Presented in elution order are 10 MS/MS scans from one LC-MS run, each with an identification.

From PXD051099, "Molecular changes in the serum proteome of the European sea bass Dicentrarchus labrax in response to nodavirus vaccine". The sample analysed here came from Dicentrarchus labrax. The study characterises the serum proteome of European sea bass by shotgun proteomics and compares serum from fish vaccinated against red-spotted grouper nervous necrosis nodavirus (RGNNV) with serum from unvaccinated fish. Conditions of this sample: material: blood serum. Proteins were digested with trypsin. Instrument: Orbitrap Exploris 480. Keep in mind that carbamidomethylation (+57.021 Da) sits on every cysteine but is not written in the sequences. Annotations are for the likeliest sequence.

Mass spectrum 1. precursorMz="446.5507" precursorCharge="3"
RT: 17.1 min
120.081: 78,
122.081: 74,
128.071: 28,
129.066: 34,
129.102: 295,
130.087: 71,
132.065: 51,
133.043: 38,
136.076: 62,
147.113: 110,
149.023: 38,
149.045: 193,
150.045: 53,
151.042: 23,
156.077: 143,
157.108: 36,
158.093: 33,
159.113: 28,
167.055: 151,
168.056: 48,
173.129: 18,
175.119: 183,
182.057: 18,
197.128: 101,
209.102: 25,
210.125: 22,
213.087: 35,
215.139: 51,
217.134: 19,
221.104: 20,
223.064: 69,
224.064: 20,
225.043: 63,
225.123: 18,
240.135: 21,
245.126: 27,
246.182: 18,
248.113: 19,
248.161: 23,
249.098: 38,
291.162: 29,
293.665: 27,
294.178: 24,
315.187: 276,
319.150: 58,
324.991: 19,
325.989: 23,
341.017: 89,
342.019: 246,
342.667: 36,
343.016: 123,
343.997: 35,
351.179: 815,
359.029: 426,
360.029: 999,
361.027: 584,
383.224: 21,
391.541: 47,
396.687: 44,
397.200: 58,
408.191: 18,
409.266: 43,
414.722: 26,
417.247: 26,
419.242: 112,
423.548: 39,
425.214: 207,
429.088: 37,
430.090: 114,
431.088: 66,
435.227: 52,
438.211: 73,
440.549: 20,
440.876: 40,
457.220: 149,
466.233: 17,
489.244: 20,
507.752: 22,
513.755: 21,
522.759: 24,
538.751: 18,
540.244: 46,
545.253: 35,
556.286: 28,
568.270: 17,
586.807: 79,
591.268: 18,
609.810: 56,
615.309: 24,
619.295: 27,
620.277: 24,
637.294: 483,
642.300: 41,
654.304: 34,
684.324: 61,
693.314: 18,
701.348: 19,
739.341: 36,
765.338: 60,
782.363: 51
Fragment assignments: 175.119 is y1; 425.214 is y3; 540.244 is y4; 637.294 is y5; 319.150 is y5(2+); 591.268 is y9(2+); 157.108 is b2(2+); 293.665 is b4(2+); 701.348 is b5; 351.179 is b5(2+); 457.220 is b7(2+); 538.751 is b8(2+); 158.093 is y1-NH3; 245.126 is y2-NH3; 408.191 is y3-NH3; 409.266 is b3-NH3; 684.324 is b5-NH3; 342.667 is b5-NH3(2+); 440.549 is precursor-H2O(3+); 440.876 is precursor-NH3(3+); 545.253 is RICD internal; 133.043 is immonium C(cam); 136.076 is immonium Y
Possible identities:
- RRICDPDYSR (0.99)
PTMs: only the fixed ones | Backbone bonds with an ion: 8 of 9 | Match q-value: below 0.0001

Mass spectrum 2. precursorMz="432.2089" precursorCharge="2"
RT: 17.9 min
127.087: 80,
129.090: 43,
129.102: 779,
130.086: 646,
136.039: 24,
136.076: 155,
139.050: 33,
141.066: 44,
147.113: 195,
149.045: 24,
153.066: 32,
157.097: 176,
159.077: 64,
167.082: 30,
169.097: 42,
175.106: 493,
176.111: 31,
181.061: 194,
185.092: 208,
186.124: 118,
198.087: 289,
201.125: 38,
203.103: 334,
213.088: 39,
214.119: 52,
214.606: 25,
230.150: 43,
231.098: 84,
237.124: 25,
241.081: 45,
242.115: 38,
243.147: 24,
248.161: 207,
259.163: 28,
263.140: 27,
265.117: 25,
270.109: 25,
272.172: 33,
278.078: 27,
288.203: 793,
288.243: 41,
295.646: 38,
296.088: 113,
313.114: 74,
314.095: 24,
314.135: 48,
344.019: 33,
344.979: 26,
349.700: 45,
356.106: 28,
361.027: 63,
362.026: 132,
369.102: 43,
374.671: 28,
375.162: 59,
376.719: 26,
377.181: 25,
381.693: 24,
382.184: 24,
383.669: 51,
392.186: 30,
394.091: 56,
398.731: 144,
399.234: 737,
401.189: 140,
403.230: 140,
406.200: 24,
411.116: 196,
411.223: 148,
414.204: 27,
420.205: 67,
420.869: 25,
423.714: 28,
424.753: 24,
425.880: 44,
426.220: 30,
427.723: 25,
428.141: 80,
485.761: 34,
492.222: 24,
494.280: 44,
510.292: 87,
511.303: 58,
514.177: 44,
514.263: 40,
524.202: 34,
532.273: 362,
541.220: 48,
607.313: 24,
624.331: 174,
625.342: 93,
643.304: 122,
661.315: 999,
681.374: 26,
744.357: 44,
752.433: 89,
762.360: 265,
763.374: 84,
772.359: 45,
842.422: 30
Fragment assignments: 288.203 is y2; 403.230 is y3; 532.273 is y4; 661.315 is y5; 762.360 is y6; 203.103 is b2; 514.263 is y4-H2O; 643.304 is y5-H2O; 744.357 is y6-H2O; 185.092 is b2-H2O; 314.135 is b3-H2O; 175.106 is a2; 176.111 is a2 13C
Possible identities:
- TTEEDLR (0.99)
PTMs: none | Backbone bonds with an ion: 5 of 6 | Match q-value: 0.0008

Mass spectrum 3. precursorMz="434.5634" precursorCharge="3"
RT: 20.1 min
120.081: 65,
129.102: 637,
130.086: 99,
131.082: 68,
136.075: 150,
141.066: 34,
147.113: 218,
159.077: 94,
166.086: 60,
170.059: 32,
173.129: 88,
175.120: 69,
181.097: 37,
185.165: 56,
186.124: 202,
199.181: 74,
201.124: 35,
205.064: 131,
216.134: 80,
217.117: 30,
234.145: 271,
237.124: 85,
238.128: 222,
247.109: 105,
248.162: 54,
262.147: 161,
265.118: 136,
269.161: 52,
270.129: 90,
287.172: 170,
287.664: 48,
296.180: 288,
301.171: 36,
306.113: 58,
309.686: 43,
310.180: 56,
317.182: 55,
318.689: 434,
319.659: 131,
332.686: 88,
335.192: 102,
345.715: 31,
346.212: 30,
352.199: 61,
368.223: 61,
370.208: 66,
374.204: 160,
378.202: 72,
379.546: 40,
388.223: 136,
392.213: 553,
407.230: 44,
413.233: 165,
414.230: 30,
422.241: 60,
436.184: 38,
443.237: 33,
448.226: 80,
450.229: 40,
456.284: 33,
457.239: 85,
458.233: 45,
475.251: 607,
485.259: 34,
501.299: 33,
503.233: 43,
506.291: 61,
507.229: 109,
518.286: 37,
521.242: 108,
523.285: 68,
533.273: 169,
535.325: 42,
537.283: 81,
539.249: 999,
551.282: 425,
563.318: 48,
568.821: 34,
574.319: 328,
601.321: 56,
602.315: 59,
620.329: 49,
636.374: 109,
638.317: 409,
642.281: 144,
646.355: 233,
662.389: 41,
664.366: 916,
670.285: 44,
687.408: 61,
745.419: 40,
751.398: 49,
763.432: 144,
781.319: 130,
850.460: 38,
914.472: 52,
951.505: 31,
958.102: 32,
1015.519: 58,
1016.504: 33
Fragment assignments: 147.113 is y1; 234.145 is y2; 335.192 is y3; 392.213 is y4; 539.249 is y5; 270.129 is y5(2+); 638.317 is y6; 319.659 is y6(2+); 751.398 is y7; 914.472 is y8; 1015.519 is y9; 159.077 is b2; 287.172 is b3; 388.223 is b4; 551.282 is b5; 664.366 is b6; 332.686 is b6(2+); 763.432 is b7; 129.102 is y1-H2O; 130.086 is y1-NH3; 216.134 is y2-H2O; 217.117 is y2-NH3; 317.182 is y3-H2O; 374.204 is y4-H2O; 475.251 is y5-CH4SO; 521.242 is y5-H2O; 238.128 is y5-CH4SO(2+); 574.319 is y6-CH4SO; 287.664 is y6-CH4SO(2+); 687.408 is y7-CH4SO; 141.066 is b2-H2O; 269.161 is b3-H2O; 370.208 is b4-H2O; 533.273 is b5-H2O; 646.355 is b6-H2O; 745.419 is b7-H2O; 131.082 is a2; 523.285 is a5; 636.374 is a6; 413.233 is precursor-CH4SO(3+); 186.124 is GK internal; 205.064 is M(ox)G internal; 237.124 is TY-CO internal; 247.109 is VM(ox) internal; 265.118 is TY internal; 306.113 is M(ox)GT internal; 378.202 is TYL internal; 136.075 is immonium Y
Possible identities:
- TGKTYLVM(ox)GTSK (0.99)
PTMs: oxidation on M8 | Backbone bonds with an ion: 10 of 11 | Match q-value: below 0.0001 | Taxon: Dicentrarchus labrax

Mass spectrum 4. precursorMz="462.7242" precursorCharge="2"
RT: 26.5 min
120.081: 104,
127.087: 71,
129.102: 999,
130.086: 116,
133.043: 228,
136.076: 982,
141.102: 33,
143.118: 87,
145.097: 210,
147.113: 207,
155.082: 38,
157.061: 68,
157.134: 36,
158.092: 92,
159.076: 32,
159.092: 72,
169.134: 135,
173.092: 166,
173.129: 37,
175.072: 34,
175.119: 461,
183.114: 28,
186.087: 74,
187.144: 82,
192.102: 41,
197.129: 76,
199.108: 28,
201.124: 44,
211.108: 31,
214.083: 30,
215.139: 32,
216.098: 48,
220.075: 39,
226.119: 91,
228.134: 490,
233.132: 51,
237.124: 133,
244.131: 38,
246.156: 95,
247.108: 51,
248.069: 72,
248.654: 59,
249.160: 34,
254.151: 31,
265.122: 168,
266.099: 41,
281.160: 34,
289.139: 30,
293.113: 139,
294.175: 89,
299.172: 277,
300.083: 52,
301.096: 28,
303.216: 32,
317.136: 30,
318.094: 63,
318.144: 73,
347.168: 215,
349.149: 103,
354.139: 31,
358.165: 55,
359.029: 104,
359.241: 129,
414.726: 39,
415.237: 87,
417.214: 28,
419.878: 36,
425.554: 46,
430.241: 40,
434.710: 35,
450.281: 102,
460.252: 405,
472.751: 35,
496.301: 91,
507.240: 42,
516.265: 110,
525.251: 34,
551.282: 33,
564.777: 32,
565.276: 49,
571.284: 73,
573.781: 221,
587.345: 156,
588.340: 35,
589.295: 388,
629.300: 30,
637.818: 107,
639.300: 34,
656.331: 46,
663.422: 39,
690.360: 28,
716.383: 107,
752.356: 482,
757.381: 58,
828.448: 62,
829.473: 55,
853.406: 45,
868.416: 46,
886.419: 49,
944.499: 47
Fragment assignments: 175.119 is y1; 347.168 is y3; 460.252 is y4; 589.295 is y5; 752.356 is y6; 853.406 is y7; 173.092 is b2; 158.092 is y1-NH3; 571.284 is y5-H2O; 155.082 is b2-H2O; 318.144 is b3-H2O; 145.097 is a2; 136.076 is immonium Y
Possible identities:
- ATYEIGDR (0.99)
PTMs: none | Backbone bonds with an ion: 6 of 7 | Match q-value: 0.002 | Taxon: Dicentrarchus labrax

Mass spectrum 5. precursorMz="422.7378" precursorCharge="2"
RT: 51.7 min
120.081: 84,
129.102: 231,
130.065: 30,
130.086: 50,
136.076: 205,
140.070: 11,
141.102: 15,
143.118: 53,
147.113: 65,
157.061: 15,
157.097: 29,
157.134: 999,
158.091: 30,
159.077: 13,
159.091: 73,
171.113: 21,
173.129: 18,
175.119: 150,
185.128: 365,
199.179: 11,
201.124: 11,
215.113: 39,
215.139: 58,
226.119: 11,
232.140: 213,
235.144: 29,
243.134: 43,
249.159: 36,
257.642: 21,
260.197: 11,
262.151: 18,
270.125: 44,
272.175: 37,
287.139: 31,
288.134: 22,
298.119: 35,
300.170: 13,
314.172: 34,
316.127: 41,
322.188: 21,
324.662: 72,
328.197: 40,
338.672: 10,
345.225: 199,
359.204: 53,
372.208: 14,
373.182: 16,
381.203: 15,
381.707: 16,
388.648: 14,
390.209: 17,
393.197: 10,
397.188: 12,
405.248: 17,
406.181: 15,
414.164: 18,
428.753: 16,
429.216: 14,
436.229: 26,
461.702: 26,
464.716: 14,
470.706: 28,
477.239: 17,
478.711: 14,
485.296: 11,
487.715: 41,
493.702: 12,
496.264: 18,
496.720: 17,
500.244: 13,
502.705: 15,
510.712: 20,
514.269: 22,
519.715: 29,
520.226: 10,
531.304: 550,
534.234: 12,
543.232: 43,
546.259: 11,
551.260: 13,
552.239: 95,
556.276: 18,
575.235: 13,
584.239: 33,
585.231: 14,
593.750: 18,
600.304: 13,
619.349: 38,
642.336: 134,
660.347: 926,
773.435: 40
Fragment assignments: 175.119 is y1; 232.140 is y2; 345.225 is y3; 531.304 is y4; 660.347 is y5; 773.435 is y6; 185.128 is b2; 314.172 is b3; 158.091 is y1-NH3; 215.113 is y2-NH3; 328.197 is y3-NH3; 257.642 is y4-NH3(2+); 642.336 is y5-H2O; 157.134 is a2; 143.118 is IG-CO internal; 171.113 is IG internal; 215.139 is LE-CO internal; 243.134 is LE internal; 272.175 is WI-CO internal; 288.134 is EW-CO internal; 298.119 is EW-H2O internal; 300.170 is WI internal; 316.127 is EW internal; 429.216 is LEW internal; 159.091 is immonium W
Possible identities:
- ALEWIGR (0.99)
PTMs: none | Backbone bonds with an ion: 6 of 6 | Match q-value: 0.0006

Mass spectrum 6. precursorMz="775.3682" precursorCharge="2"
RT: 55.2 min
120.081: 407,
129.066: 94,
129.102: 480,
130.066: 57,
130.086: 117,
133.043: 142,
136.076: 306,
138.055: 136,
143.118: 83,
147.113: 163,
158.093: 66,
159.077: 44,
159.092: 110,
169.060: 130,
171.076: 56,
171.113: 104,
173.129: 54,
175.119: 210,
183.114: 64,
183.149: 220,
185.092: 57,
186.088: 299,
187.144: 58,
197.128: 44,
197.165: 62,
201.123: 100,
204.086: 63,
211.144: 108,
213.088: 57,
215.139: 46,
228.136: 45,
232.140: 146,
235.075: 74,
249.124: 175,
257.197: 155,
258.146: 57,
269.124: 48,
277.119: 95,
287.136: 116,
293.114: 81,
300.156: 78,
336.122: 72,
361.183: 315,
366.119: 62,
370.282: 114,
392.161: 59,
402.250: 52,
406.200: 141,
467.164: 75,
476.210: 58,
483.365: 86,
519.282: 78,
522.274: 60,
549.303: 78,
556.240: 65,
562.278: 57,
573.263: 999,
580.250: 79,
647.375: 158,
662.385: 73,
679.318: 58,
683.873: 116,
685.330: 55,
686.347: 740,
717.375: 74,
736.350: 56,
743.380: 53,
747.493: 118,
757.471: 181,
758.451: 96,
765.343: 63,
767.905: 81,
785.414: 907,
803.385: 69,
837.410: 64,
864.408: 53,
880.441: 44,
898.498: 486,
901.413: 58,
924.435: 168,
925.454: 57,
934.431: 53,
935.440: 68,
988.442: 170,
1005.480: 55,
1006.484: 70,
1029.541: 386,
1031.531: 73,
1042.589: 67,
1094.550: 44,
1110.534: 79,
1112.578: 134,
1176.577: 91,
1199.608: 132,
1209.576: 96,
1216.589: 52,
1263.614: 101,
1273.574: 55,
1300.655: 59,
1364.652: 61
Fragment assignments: 175.119 is y1; 232.140 is y2; 361.183 is y3; 476.210 is y4; 573.263 is y5; 686.347 is y6; 785.414 is y7; 898.498 is y8; 1029.541 is y9; 1176.577 is y10; 1263.614 is y11; 1364.652 is y12; 186.088 is b2; 287.136 is b3; 556.240 is y5-NH3; 1112.578 is y10-CH4SO; 1199.608 is y11-CH4SO; 1300.655 is y12-CH4SO; 169.060 is b2-NH3; 269.124 is b3-H2O; 158.093 is a2; 183.149 is LP-CO internal; 185.092 is PD-CO internal; 211.144 is LP internal; 213.088 is PD internal; 235.075 is SM(ox) internal; 336.122 is TSM(ox) internal; 467.164 is TSM(ox)M internal
Possible identities:
- GQTSM(ox)MIVLPDEGR (0.98)
PTMs: oxidation on M5 | Backbone bonds with an ion: 12 of 13 | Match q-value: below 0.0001 | Taxon: Dicentrarchus labrax
Another precursor seems to contribute: FEDGLSTDVYTM(ox)R (2+), giving 277.119 is b2; 685.330 is y5; 901.413 is y7; 988.442 is y8; 1273.574 is y11

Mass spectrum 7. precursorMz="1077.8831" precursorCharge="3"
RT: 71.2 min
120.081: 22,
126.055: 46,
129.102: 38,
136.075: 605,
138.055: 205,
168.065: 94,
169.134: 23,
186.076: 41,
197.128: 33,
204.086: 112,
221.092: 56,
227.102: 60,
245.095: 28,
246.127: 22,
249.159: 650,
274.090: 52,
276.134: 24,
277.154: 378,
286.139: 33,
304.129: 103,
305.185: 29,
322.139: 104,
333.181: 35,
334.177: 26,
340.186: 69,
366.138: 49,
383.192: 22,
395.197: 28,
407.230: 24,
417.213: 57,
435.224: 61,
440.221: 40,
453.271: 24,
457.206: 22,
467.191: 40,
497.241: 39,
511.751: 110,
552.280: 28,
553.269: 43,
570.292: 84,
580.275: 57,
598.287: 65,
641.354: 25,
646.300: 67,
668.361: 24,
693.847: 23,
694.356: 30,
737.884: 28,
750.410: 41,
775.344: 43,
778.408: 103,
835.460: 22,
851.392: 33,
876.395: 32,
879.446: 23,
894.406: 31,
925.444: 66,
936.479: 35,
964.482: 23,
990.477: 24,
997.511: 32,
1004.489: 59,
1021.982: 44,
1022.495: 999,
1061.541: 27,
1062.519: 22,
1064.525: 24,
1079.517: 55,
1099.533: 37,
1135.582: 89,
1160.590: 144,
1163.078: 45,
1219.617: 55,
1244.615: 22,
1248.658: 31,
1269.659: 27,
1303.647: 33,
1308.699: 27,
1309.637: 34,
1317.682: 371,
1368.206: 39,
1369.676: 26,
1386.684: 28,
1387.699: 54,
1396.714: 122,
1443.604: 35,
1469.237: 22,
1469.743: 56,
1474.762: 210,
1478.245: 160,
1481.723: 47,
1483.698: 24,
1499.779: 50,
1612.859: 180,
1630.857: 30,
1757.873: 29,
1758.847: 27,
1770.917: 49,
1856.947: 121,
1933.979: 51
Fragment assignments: 668.361 is y5; 925.444 is y7; 1022.495 is y8; 511.751 is y8(2+); 1135.582 is y9; 1248.658 is y10; 1474.762 is y12; 737.884 is y12(2+); 1630.857 is y14; 1856.947 is y16; 997.511 is y17(2+); 1163.078 is y20(2+); 1219.617 is y21(2+); 1317.682 is y23(2+); 1368.206 is y24(2+); 1396.714 is y25(2+); 1478.245 is y26(2+); 277.154 is b2; 440.221 is b3; 497.241 is b4; 598.287 is b5; 1757.873 is b16; 879.446 is b16(2+); 129.102 is y1-H2O; 1004.489 is y8-H2O; 778.408 is y13-H2O(2+); 1612.859 is y14-H2O; 1387.699 is y25-H2O(2+); 1469.237 is y26-H2O(2+); 1469.743 is y26-NH3(2+); 580.275 is b5-H2O; 249.159 is a2; 570.292 is a5; 169.134 is PV-CO internal; 197.128 is PV internal; 221.092 is YG internal; 227.102 is PE internal; 286.139 is EGV internal; 304.129 is YGT-H2O internal; 322.139 is YGT internal; 334.177 is LYG internal; 340.186 is PEI internal; 383.192 is PEGV internal; 435.224 is LYGT internal; 453.271 is PEII internal; 641.354 is PVITTE internal; 646.300 is PPCYK internal; 775.344 is PPCYKE internal; 136.075 is immonium Y
Possible identities:
- YLYGTPVITTEHPEGVPEIIPPCYKETK (0.99)
PTMs: only the fixed ones | Backbone bonds with an ion: 15 of 27 | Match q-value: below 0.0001 | Taxon: Dicentrarchus labrax

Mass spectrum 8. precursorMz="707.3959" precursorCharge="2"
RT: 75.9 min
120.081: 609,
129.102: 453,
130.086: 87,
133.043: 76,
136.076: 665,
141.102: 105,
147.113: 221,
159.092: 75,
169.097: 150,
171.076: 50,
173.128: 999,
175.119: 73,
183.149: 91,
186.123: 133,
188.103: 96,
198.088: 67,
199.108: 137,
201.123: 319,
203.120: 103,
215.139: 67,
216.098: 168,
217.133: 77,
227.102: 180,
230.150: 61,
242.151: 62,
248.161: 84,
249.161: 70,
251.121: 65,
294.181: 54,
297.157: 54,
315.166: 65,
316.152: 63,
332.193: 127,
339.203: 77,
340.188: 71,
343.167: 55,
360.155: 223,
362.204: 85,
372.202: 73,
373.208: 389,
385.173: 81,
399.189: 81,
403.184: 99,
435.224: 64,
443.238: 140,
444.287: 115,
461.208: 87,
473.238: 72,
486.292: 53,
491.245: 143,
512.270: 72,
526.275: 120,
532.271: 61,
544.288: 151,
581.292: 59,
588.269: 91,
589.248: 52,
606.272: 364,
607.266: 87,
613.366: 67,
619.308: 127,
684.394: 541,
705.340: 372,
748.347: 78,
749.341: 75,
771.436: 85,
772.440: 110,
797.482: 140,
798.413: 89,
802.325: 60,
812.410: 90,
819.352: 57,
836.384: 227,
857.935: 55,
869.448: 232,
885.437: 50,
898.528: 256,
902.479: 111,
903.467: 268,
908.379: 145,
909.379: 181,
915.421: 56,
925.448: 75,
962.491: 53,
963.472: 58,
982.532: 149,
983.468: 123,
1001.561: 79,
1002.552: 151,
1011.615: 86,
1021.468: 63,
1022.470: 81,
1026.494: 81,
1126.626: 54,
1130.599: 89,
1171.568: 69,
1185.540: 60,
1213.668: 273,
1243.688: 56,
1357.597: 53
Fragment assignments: 147.113 is y1; 373.208 is y3; 486.292 is y4; 684.394 is y6; 797.482 is y7; 898.528 is y8; 1011.615 is y9; 1126.626 is y10; 1213.668 is y11; 201.123 is b2; 403.184 is b4; 129.102 is y1-H2O; 130.086 is y1-NH3; 385.173 is b4-H2O; 173.128 is a2; 316.152 is ISD internal; 340.188 is LPE internal
Possible identities:
- SISDLTLPTLPEK (0.99)
PTMs: none | Backbone bonds with an ion: 9 of 12 | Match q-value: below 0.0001 | Taxon: Dicentrarchus labrax
Another precursor seems to contribute: RQDTSPLALITGM(ox)NYPLSK (3+), giving 798.413 is b7; 869.448 is b8; 925.448 is y8; 982.532 is b9; 1026.494 is y9

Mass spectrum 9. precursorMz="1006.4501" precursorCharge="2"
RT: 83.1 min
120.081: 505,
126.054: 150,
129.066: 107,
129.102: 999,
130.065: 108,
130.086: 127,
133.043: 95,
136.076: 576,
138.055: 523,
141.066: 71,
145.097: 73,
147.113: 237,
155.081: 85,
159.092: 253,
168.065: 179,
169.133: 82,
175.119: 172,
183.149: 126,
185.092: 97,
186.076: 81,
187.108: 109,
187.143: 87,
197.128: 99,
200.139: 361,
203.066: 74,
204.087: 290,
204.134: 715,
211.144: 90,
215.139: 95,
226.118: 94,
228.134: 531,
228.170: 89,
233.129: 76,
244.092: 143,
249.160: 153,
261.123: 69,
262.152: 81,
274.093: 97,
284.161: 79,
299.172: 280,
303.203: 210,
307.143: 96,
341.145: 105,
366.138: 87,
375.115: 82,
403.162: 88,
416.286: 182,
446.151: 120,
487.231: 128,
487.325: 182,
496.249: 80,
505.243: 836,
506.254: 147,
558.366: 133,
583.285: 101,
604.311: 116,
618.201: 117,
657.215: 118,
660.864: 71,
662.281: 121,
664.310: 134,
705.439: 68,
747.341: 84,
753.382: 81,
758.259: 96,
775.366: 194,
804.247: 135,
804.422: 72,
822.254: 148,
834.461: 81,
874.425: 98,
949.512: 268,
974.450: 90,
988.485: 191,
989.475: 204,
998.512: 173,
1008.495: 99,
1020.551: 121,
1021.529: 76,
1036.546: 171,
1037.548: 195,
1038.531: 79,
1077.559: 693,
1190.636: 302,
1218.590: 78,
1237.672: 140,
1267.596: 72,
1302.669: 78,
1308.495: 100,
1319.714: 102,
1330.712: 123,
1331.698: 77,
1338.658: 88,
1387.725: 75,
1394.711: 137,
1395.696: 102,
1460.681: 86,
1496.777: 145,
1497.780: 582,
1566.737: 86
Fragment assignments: 204.134 is y2; 303.203 is y3; 416.286 is y4; 487.325 is y5; 558.366 is y6; 705.439 is y7; 834.461 is y8; 949.512 is y9; 1020.551 is y10; 1077.559 is y11; 1190.636 is y12; 1394.711 is y14; 1566.737 is y16; 129.066 is b2; 244.092 is b3; 446.151 is b5; 618.201 is b7; 822.254 is b9; 187.108 is y2-NH3; 775.366 is y16-NH3(2+); 657.215 is b8-H2O; 758.259 is b9-CH4SO; 804.247 is b9-H2O; 974.450 is precursor-CH4SO(2+); 375.115 is GDSD internal; 120.081 is immonium F
Possible identities:
- AGDSDGDGM(ox)IGADEFAALVKG (0.99)
PTMs: oxidation on M9 | Backbone bonds with an ion: 15 of 20 | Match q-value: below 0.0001 | Taxon: Dicentrarchus labrax

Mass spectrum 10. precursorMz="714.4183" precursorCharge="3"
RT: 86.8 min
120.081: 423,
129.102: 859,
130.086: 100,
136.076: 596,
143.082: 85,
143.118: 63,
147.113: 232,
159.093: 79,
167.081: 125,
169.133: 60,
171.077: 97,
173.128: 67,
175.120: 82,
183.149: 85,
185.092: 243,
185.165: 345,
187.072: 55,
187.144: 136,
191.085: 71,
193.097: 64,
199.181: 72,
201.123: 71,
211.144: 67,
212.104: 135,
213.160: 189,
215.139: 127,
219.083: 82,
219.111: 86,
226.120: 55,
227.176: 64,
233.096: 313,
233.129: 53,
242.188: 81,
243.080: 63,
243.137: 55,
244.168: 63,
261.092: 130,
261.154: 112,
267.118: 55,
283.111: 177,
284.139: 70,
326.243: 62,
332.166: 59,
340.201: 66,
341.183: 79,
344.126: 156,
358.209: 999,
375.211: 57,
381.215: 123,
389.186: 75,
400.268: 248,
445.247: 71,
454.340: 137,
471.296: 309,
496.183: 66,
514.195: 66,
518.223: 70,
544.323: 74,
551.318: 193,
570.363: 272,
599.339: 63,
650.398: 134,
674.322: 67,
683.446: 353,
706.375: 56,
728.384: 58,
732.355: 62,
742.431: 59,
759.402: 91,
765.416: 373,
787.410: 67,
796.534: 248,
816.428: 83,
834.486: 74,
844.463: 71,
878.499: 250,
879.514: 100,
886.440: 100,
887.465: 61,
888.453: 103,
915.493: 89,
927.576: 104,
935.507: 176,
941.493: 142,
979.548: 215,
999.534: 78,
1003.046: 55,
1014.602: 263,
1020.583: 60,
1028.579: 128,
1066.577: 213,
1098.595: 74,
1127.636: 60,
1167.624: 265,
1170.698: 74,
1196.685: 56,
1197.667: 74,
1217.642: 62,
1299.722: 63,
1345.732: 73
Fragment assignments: 147.113 is y1; 261.154 is y2; 358.209 is y3; 471.296 is y4; 570.363 is y5; 683.446 is y6; 796.534 is y7; 927.576 is y8; 1014.602 is y9; 1170.698 is y11; 1299.722 is y12; 844.463 is y15(2+); 213.160 is b2; 454.340 is b4; 1028.579 is b9; 1127.636 is b10; 1345.732 is b12; 129.102 is y1-H2O; 130.086 is y1-NH3; 341.183 is y3-NH3; 787.410 is y14-NH3(2+); 1196.685 is b11-H2O; 1197.667 is b11-NH3; 599.339 is b11-NH3(2+); 185.165 is a2; 326.243 is LIV internal; 332.166 is SML internal; 445.247 is SMLI internal; 518.223 is PYQE internal; 136.076 is immonium Y
Possible identities:
- VLKLPYQEGVSMLIVLPNK (0.99)
PTMs: none | Backbone bonds with an ion: 14 of 18 | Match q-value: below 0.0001 | Taxon: Dicentrarchus labrax
Another precursor seems to contribute: EMTSTIDVGLSFK (2+), giving 261.092 is b2; 381.215 is y3; 551.318 is y5; 765.416 is y7; 878.499 is y8; 979.548 is y9; 1066.577 is y10; 1167.624 is y11